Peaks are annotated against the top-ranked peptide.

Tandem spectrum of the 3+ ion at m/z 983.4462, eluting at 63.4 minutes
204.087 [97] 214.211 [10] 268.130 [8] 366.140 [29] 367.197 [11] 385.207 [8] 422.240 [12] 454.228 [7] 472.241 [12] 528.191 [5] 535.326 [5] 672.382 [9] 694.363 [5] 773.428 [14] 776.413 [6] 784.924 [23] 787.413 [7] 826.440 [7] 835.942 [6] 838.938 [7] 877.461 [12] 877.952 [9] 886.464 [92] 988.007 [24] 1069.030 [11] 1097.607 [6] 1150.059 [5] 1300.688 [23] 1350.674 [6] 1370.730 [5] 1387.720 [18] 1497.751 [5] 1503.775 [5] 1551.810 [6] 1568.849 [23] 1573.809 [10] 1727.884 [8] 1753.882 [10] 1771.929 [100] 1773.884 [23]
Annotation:
  204.087 HexNAc oxonium
  268.130 b3-H2O
  366.140 HexHexNAc oxonium
  367.197 b4-H2O
  385.207 b4
  422.240 y3
  454.228 b5-H2O
  472.241 b5
  528.191 Hex2HexNAc oxonium
  535.326 y4
  672.382 y5
  773.428 y6
  784.924 Y0^2
  886.464 Y1^2
  988.007 Y2^2
  1069.030 Y3^2
  1097.607 y9
  1150.059 Y4^2
  1370.730 y12
  1568.849 Y0
  1771.929 Y1
What it could be:
1. TPSVSPN(HexNAc2Hex6)ITHLFQK with an M+1 precursor, probability 90%
Elemental formula: C123H199N21O61
Share of listed intensity explained: 73%
Source protein: Retinal-specific phospholipid-transporting ATPase ABCA4 (Abca4, O35600)
Protein's organism: Mus musculus
Observed mass: 2947.317 Da (M+1 peak)

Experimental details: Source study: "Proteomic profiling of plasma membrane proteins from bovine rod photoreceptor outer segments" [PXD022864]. The study's record names Bos taurus and Mus musculus. Proteomic profiling of photoreceptor outer segment plasma membrane proteins using label-free quantitation. These runs are mouse retina serial sections (protein distribution across retinal layers) and mouse rod outer segment absolute quantification runs. Sample details: material: retina serial section; section number: 3. The proteins had been digested by trypsin. Which instrument and fragmentation? Q Exactive HF and HCD.